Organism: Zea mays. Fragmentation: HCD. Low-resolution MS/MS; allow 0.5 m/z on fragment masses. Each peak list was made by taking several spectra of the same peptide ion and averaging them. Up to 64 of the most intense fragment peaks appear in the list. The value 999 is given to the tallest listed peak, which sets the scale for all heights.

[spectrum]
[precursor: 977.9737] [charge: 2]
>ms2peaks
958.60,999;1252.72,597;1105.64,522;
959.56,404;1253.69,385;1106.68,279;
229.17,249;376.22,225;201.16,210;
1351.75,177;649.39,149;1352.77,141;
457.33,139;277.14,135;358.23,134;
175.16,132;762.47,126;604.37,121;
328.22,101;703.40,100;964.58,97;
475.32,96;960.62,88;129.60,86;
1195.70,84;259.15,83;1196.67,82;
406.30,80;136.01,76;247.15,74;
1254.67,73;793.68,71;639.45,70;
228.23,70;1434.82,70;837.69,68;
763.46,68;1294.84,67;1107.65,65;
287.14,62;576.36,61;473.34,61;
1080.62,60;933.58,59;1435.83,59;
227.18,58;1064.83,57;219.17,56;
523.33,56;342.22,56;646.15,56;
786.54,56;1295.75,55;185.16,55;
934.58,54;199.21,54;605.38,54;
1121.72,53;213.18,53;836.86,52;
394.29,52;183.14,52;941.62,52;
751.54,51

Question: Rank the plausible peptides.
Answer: DIVEM[Oxidation]VFFPVINEAC[Carbamidomethyl]R
Confidence in the match: 99%

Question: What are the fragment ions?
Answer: y(1) (175.16), y(3) (406.30), y(5) (649.39), y(6) (762.47), y(8) (958.60), y(9) (1105.64), y(10) (1252.72), y(11) (1351.75), b(2) (229.17), b(3) (328.22), b(4) (457.33), b(5) (604.37), b(6) (703.40), y(8)-NH3 (941.62), a(2) (201.16), a(5) (576.36), b(5) isotope (605.38), y(6) isotope (763.46), y(8) isotope (959.56), y(9) isotope (1106.68), y(10) isotope (1253.69), y(11) isotope (1352.77)

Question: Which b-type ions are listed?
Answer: b2, b3, b4, b5 and b6.

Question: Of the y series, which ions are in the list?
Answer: y1, y3, y5, y6, y8, y9, y10 and y11.